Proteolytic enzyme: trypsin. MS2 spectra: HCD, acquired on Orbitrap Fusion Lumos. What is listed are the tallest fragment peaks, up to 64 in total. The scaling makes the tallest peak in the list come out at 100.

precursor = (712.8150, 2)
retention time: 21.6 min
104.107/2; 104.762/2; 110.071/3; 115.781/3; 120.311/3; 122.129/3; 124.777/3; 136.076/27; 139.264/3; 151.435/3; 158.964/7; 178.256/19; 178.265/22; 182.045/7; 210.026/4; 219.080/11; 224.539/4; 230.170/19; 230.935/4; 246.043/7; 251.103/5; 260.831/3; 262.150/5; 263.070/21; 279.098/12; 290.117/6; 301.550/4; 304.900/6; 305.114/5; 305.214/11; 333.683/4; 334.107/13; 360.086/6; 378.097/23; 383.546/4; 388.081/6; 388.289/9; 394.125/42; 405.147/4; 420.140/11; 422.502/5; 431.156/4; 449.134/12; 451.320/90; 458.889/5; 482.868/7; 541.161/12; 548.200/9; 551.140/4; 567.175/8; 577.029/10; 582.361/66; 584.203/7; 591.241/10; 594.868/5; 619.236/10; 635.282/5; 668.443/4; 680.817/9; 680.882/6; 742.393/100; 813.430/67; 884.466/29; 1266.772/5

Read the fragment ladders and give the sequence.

Precursor m/z 712.8150 at 2+ works out to 1423.615 Da neutral mass.

The y ladder begins at 19.018 (water plus a proton) and is read from the C-terminus:
y1 451.320: +432.302 = K(+304.21)
y2 582.361: +131.041 = M
y3 742.393: +160.032 = C(+57.02)
y4 813.430: +71.037 = A
y5 884.466: +71.036 = A
Spacing between the final y ion and MH+: 540.16 = a gap (residues unknown)

From the N-terminus, the b series, with one proton (1.007) as its origin:
b2 279.098: +278.091 = possibly D + Y, or F + M, or M + M(+15.99) (order not shown)
b3 394.125: +115.027 = D
b4 541.161: +147.036 = M(+15.99)

What the steps support is [278.091]DM(+15.99)AAC(+57.02)MK(+304.21); they leave the rest open.

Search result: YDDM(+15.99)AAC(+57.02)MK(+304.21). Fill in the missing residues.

278.091 = YD (calculated 278.090)
The peptide's calculated mass is 1423.611 Da.

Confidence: 0.99
Peak labels: imm(Y) (136.076) | internal M(+15.99)A (219.080) | a2 (251.103) | internal DM(+15.99) (263.070) | b2 (279.098) | internal M(+15.99)AA (290.117) | intact tag (305.214) | internal DM(+15.99)A (334.107) | internal DDM(+15.99) (378.097) | b3 (394.125) | internal DM(+15.99)AA (405.147) | internal DDM(+15.99)A (449.134) | y1 (451.320) | b4 (541.161) | b5-CH4SO (548.200) | y2 (582.361) | b6-CH4SO (619.236) | parent-CH4SO^2+ (680.817) | y3 (742.393) | y4 (813.430) | y5 (884.466)